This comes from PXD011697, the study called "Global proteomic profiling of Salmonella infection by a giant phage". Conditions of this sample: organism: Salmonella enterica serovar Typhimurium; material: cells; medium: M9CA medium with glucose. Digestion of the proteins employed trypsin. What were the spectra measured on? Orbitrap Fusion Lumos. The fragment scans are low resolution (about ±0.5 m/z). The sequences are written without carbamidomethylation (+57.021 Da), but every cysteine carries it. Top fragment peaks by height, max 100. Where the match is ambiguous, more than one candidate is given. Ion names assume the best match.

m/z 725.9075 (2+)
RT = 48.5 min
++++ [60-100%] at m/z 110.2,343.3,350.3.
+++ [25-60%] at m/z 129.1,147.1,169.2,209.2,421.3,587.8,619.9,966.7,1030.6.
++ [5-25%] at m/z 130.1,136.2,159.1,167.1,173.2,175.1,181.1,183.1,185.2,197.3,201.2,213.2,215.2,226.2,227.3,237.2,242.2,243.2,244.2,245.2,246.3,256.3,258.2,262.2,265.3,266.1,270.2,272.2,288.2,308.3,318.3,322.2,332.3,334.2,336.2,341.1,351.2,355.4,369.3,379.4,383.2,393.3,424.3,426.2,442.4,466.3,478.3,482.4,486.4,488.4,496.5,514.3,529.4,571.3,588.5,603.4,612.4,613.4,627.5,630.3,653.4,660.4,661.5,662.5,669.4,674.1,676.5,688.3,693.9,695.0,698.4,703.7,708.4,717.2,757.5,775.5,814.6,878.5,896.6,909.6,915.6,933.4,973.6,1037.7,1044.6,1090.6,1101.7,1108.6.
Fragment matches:
110.2: imm. H
129.1: y1-18
147.1: y1
185.2: a2
213.2: b2
246.3: y2
322.2: a3
332.3: b3-18
343.3: y3
350.3: b3
351.2: b3 isotope
393.3: a4
421.3: b4
424.3: y4-18
442.4: y4
478.3: b5
529.4: y5
619.9: y12^2
669.4: y13^2
676.5: y6
717.2: parent-18^2
775.5: b8
973.6: y9
1030.6: y10
1090.6: b11-18
1101.7: y11
1108.6: b11
Best match: LVHAGPSLM(ox)SVPVK [99%]
Formula: C65H111N17O18S
Explained intensity: 43%
Observed mass: 1449.800 Da
Stretches of unproven order: P6-L8